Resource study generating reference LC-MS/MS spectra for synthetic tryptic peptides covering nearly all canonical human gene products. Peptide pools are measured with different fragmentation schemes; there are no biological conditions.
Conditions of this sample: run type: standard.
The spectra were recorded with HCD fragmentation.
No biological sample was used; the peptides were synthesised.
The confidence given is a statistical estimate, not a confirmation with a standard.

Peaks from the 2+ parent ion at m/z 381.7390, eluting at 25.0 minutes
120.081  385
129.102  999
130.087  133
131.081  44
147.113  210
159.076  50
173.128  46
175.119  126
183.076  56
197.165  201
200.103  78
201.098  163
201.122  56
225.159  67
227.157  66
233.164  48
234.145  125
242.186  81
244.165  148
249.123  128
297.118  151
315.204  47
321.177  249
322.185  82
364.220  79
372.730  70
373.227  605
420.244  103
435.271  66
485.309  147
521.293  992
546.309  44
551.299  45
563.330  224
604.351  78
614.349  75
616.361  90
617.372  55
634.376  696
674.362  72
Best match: KITVSSK
Posterior probability: 0.99
Other contenders: none found
PTMs: none; Monoisotopic mass: 761.4647 Da; Mass error: -1.6 ppm; Bonds covered: 6 of 6; Observed mass: 761.463 Da; Residues the ladder does not order: none
Fragment matches:
y(1)-H2O: 129.102
y(1)-NH3: 130.087
y(1): 147.113
int. TV-CO: 173.128
int. TV: 201.122
b(2)-NH3: 225.159
y(2): 234.145
b(2): 242.186
y(3): 321.177
p-H2O++: 372.730
p-NH3++: 373.227
y(4): 420.244
y(5): 521.293
b(6): 616.361
y(6): 634.376